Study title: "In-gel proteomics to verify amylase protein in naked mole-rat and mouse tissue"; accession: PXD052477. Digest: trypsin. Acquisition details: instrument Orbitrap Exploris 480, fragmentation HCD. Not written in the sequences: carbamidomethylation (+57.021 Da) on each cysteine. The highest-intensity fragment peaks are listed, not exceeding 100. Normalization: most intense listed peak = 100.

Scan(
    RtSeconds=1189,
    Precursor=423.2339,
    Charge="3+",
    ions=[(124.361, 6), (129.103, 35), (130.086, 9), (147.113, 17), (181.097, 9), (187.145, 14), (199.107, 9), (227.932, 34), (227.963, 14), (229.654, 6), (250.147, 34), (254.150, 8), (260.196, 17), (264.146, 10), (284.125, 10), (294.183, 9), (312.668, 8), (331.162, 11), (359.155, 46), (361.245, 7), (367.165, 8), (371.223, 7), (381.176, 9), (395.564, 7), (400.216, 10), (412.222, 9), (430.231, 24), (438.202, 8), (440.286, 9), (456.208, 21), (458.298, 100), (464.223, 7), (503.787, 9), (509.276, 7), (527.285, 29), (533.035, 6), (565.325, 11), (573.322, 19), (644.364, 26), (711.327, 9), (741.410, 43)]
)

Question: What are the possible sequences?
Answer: VKDSPPADPTIK (0.99)

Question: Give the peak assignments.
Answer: y1+ (147.113); y2+ (260.196); y3+ (361.245); y4+ (458.298); y4++ (229.654); y5+ (573.322); y6+ (644.364); y7+ (741.410); b4+ (430.231); b5+ (527.285); b5++ (264.146); b6++ (312.668); y1-H2O+ (129.103); y1-NH3+ (130.086); y4-H2O+ (440.286); b4-H2O+ (412.222); b5-H2O+ (509.276); int PT-H2O (181.097); int PT (199.107); int PAD (284.125); int KDS (331.162); int PPAD (381.176)

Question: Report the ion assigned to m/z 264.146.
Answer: Assignment for m/z 264.146: b5++, i.e. the first 5 residues (VKDSP), charge 2+.

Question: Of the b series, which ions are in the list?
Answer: b4, b5 and b6.

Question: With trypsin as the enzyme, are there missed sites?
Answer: Missed after K2; count 1.